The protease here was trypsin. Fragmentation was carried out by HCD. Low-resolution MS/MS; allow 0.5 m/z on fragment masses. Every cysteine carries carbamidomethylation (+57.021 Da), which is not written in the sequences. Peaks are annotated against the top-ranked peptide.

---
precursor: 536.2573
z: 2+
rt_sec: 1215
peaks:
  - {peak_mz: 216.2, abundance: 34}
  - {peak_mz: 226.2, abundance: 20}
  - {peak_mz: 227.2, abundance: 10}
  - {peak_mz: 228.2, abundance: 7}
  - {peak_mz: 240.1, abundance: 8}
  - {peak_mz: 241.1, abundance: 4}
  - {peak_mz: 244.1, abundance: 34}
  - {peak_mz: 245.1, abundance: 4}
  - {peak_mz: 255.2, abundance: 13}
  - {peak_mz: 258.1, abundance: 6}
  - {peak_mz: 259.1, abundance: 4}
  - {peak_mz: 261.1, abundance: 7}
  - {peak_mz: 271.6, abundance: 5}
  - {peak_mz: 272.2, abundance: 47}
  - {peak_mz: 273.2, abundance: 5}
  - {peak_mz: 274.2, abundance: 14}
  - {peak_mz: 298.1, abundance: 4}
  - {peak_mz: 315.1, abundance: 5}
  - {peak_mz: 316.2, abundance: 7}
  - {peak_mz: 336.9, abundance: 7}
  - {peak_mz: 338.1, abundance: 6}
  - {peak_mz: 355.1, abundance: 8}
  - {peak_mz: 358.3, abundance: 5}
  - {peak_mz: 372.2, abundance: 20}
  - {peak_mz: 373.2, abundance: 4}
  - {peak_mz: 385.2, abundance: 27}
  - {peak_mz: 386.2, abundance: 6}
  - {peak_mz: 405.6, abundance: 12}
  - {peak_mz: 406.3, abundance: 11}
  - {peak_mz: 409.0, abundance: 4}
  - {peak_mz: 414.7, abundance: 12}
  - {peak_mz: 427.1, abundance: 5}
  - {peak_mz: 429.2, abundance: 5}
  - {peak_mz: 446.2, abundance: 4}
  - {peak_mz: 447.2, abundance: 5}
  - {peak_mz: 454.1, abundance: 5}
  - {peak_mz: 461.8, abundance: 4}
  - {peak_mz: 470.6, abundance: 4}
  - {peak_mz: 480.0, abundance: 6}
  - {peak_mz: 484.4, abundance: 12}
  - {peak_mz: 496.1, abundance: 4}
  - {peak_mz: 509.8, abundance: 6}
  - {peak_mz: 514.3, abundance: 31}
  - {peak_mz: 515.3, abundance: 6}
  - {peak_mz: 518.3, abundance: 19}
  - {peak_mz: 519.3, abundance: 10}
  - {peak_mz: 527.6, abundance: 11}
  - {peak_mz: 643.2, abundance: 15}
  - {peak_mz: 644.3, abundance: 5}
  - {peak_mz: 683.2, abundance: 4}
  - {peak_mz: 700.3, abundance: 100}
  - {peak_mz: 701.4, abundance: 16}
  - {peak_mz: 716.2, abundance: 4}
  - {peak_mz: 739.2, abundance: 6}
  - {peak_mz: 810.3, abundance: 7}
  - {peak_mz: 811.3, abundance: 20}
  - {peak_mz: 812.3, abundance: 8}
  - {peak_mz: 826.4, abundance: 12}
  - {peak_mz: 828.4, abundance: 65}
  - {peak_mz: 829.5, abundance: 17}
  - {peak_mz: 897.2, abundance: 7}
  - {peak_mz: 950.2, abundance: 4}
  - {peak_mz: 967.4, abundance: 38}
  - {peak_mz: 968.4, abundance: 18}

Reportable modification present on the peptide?
No modification to report.

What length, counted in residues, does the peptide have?
9 residues long.

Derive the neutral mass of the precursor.
First m/z − 1.00728, then × 2: 1070.500 Da.

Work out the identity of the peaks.
272.2 (y2 +PR), 385.2 (y3 +L), 514.3 (y4 +E), 643.2 (y5 +E), 700.3 (y6 +G), 828.4 (y7 +Q), 414.7 (y7++), 244.1 (b2 +NE), 372.2 (b3 +Q), 429.2 (b4 +G), 897.2 (b8), 811.3 (y7-NH3), 226.2 (b2-H2O), 355.1 (b3-NH3), 216.2 (a2), 373.2 (b3 iso1), 386.2 (y3 iso1), 515.3 (y4 iso1), 644.3 (y5 iso1), 701.4 (y6 iso1), 812.3 (y7-NH3 iso1), 829.5 (y7 iso1)

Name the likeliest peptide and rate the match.
- NEQGEELPR (99%)

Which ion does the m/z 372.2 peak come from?
m/z 372.2 is labelled b3, which refers to the first 3 residues (NEQ), charge 1+.

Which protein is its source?
Polyketide synthase PksN (pksN, O31782), residues 2984 to 2992.

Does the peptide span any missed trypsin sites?
Zero missed sites.